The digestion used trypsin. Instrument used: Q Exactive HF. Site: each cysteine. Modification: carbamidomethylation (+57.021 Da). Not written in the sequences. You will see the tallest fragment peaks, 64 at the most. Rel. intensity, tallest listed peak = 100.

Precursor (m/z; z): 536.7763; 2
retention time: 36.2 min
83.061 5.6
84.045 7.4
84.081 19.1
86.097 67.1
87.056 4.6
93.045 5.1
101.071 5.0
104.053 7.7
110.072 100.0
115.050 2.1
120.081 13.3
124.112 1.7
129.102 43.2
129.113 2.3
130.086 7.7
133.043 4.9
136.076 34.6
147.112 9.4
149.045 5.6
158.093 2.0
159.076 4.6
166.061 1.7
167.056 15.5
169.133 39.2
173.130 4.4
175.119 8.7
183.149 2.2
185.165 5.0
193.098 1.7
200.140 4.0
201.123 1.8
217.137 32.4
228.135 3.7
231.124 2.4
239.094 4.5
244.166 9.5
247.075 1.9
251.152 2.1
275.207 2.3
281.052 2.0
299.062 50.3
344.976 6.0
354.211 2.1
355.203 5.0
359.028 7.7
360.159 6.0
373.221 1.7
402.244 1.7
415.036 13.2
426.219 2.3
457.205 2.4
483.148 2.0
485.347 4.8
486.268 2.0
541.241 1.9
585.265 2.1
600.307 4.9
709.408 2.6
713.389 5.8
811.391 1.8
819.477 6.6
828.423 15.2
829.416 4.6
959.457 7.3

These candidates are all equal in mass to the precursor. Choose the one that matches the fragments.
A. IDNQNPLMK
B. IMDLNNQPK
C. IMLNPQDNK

The answer is IMDLNNQPK, option B. b and y ions that find a matching peak: 3 for A, 8 for B and 3 for C.

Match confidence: very strong
Labelled peaks: 84.045 (imm Q-NH3); 84.081 (imm K-NH3); 86.097 (imm L/I); 87.056 (imm N); 101.071 (imm Q); 104.053 (imm M); 129.102 (y1-H2O); 130.086 (y1-NH3); 147.112 (y1); 217.137 (a2); 244.166 (y2); 354.211 (y3-H2O); 355.203 (y3-NH3); 360.159 (b3); 457.205 (internal DLNN); 486.268 (y4); 600.307 (y5); 713.389 (y6); 811.391 (b7-H2O); 828.423 (y7); 959.457 (y8)